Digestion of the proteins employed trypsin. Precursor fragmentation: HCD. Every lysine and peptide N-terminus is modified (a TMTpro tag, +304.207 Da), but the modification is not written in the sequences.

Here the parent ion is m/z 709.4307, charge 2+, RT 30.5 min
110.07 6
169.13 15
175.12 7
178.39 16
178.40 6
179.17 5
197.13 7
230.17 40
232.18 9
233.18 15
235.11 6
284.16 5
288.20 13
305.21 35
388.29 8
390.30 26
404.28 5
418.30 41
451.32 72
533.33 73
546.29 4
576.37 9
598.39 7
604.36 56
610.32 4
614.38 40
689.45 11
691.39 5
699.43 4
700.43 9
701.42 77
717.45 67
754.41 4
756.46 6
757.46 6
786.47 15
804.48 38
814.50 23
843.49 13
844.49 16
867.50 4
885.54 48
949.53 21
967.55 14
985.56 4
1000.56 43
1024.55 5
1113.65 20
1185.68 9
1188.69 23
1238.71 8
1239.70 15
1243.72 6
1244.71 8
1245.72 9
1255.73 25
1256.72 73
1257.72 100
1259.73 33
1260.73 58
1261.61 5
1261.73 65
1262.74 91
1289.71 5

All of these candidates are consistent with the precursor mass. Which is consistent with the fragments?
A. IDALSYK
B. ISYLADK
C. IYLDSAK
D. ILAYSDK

Best fit: A
b and y ions with a match: 12 for A, 4 for B, 4 for C and 4 for D.

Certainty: almost certain
Peak identities:
mz,ion
305.21,intact tag
390.30,a1
418.30,b1
451.32,y1
533.33,b2
576.37,a3
604.36,b3
614.38,y2
689.45,a4
699.43,b4-18
700.43,precursor-18^2
701.42,y3
717.45,b4
786.47,b5-18
804.48,b5
814.50,y4
885.54,y5
949.53,b6-18
967.55,b6
1000.56,y6